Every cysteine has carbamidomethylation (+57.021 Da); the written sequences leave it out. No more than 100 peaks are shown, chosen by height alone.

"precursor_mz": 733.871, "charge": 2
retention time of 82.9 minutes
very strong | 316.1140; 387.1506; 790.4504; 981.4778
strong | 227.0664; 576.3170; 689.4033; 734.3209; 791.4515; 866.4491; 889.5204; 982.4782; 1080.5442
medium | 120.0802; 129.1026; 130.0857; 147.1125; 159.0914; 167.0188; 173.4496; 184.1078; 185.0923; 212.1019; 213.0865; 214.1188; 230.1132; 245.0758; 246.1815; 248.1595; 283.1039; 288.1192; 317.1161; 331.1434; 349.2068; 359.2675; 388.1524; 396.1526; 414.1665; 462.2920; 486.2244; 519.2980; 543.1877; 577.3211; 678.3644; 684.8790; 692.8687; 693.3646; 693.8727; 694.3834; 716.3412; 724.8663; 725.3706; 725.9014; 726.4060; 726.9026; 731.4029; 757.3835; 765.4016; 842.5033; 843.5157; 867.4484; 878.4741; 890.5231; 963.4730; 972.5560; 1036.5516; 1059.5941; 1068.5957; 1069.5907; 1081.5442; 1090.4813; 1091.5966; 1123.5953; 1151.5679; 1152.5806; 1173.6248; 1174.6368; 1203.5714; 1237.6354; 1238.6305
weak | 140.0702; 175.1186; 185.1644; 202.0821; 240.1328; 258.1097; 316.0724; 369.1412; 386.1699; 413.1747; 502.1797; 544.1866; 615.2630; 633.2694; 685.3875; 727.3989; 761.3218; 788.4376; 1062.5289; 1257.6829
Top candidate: QTNSM(ox)VTLGCLVK
Confidence: 0.99
Mods: oxidation on M5
Molecular formula: C60H107N17O21S2
Share of listed intensity explained: 33%
Peptide ends: one end was not made by the enzyme
Stretches of unproven order: Q1-T2
Interpreted peaks: 147.11 = y1+; 246.18 = y2+; 359.27 = y3+; 519.30 = y4+; 576.32 = y5+; 689.40 = y6+; 790.45 = y7+; 889.52 = y8+; 1036.55 = y9+; 1123.60 = y10+; 1237.64 = y11+; 230.11 = b2+; 129.10 = y1-H2O+; 130.09 = y1-NH3+; 972.56 = y9-CH4SO+; 1059.59 = y10-CH4SO+; 1173.62 = y11-CH4SO+; 212.10 = b2-H2O+; 213.09 = b2-NH3+; 413.17 = b4-H2O+; 414.17 = b4-NH3+; 761.32 = b7-NH3+; 1090.48 = b10-H2O+; 1203.57 = b11-H2O+; 724.87 = p-H2O++; 331.14 = int(LGC); 577.32 = y5+ isotope; 725.37 = p-H2O++ isotope; 791.45 = y7+ isotope; 890.52 = y8+ isotope; 1174.64 = y11-CH4SO+ isotope; 1238.63 = y11+ isotope

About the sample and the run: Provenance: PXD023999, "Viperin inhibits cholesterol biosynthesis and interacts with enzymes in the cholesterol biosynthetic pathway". Sampled organism(s): Homo sapiens. Experimental condition: strain: HEK293T; material: cells; genotype: 3x-FLAG empty vector; treatment: anti-FLAG pull-down; extract: anti-FLAG immunoprecipitation. Digestion was done with trypsin. Fragment spectra were generated by HCD and measured on Orbitrap Fusion.